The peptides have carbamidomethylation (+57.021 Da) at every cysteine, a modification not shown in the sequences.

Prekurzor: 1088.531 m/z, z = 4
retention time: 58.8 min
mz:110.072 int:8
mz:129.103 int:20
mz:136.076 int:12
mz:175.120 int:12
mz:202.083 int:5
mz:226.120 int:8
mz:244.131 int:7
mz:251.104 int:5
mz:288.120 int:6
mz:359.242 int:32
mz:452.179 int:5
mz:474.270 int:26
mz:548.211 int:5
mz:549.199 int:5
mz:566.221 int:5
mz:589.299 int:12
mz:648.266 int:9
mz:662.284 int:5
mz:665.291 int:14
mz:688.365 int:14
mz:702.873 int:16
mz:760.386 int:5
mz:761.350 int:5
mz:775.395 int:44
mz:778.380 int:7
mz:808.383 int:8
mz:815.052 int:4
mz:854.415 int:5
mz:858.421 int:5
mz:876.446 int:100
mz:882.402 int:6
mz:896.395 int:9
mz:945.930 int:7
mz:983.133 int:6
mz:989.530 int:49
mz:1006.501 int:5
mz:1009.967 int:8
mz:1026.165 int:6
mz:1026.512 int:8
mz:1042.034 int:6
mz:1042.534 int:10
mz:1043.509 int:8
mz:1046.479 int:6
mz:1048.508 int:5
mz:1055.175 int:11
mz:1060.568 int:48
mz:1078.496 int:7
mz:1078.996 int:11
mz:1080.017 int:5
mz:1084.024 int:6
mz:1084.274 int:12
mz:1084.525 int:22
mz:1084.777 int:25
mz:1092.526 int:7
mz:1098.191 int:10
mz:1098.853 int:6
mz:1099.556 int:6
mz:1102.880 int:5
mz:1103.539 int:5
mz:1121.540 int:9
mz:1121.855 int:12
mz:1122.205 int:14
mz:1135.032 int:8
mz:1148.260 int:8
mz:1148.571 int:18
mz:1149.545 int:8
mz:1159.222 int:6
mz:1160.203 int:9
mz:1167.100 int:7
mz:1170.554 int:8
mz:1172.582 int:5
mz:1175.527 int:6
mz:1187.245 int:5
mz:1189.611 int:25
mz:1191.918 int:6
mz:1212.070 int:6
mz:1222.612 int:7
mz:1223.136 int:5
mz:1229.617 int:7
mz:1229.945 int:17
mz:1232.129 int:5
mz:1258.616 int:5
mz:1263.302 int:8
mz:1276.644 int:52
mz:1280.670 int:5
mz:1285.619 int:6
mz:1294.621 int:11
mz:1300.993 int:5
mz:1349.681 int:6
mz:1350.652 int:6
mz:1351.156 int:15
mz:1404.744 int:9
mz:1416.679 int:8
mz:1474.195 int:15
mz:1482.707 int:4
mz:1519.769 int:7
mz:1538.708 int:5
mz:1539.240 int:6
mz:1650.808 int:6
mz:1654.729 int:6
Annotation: y8+ = 876.45, y12+ = 1276.64, y9+ = 989.53, y10+ = 1060.57, y7+ = 775.40, y3+ = 359.24, y4+ = 474.27, prec-NH3++++ 2nd isotope = 1084.78, y11+ = 1189.61, prec-NH3++++ isotope = 1084.53, y32+++ isotope = 1229.95, y13++ = 702.87, b25++ = 1474.20, b23++ = 1351.16, y6+ = 688.37, b6+ = 665.29, y1+ = 175.12, imm. Y = 136.08, y5+ = 589.30, prec-NH3++++ = 1084.27, b18++ isotope = 1079.00, b22++ = 1294.62, y19++ isotope = 1042.53, b15++ = 896.40, b6-NH3+ = 648.27, b29+++ = 1121.54, y13+ = 1404.74, b19++ = 1135.03, b24++ = 1416.68, b20++ = 1170.55, b17++ = 1009.97, imm. H = 110.07, y14+ = 1519.77, int DK = 244.13, b16++ = 945.93, y22-NH3++ = 1222.61, b7+ = 778.38, y32+++ = 1229.62, b18++ = 1078.50, y21++ = 1167.10, b21-H2O++ = 1212.07, prec-H2O++++ = 1084.02, y15+ = 1650.81, int SEA = 288.12, b30+++ = 1159.22, b9+ = 1046.48, b14+ = 1654.73, b10+ = 1175.53, y31+++ = 1191.92, b22-H2O++ = 1285.62, y19++ = 1042.03, b25+++ = 983.13, b5-H2O+ = 548.21, b7-NH3+ = 761.35, y14++ = 760.39, int SN = 202.08, b4+ = 452.18, y23++ = 1280.67, y12-H2O+ = 1258.62, y11-NH3+ = 1172.58, b2+ = 251.10, y18++ = 1006.50, b5+ = 566.22, b5-NH3+ = 549.20
Best hit: YSNSNVIMHETSQYHVQHLATFIMDKSEAITSVDDAIR 0.99
Monoisotopic mass: 4350.0685 Da
Explained intensity: 76%
From protein: Epidermal growth factor receptor kinase substrate 8-like protein 2 (EPS8L2, Q9H6S3)
Protein's organism: Homo sapiens
Neutral mass: 4350.095 Da
Order not shown by the fragments: Y1-S2, N3-S4, M8-H9, T11-Y14, T21-F22, A36-I37

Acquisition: The specimen is from Homo sapiens. Proteins were proteolysed with trypsin. The technique used to fragment the peptides was HCD.